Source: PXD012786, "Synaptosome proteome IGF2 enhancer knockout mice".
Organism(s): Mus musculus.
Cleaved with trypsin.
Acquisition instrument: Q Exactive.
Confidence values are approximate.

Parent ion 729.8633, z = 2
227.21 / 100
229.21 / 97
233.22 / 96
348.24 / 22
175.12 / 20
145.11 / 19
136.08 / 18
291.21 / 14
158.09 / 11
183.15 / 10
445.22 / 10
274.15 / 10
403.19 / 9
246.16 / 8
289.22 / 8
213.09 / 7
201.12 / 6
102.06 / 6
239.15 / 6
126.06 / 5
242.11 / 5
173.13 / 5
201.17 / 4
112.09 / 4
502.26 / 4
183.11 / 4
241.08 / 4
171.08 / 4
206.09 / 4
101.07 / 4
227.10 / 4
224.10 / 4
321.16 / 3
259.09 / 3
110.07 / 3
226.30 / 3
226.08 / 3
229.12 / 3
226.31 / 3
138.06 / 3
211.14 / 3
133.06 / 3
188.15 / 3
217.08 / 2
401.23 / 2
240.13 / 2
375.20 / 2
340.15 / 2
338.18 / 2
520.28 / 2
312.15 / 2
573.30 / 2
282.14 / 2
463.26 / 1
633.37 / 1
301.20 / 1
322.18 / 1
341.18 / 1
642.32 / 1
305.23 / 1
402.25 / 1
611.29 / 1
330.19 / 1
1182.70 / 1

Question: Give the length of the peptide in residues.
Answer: The peptide is 12 residues long.

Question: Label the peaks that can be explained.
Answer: 102.06 (immonium E), 112.09 (immonium R-NH3), 136.08 (immonium Y), 145.11 (intact tag), 158.09 (y1-NH3), 175.12 (y1), 246.16 (a1), 274.15 (b1), 321.16 (y2-NH3), 338.18 (y2), 375.20 (a2), 403.19 (b2), 502.26 (b3), 573.30 (b4), 642.32 (b5-H2O)

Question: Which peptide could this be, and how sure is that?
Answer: (+144.10)-EEVASTVSSSYR (confidence 0.99)

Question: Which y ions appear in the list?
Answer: y1 and y2.

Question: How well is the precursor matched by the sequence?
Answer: Theory gives m/z 729.8633; the error is then 0.0 ppm.

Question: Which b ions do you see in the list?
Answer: b1, b2, b3 and b4.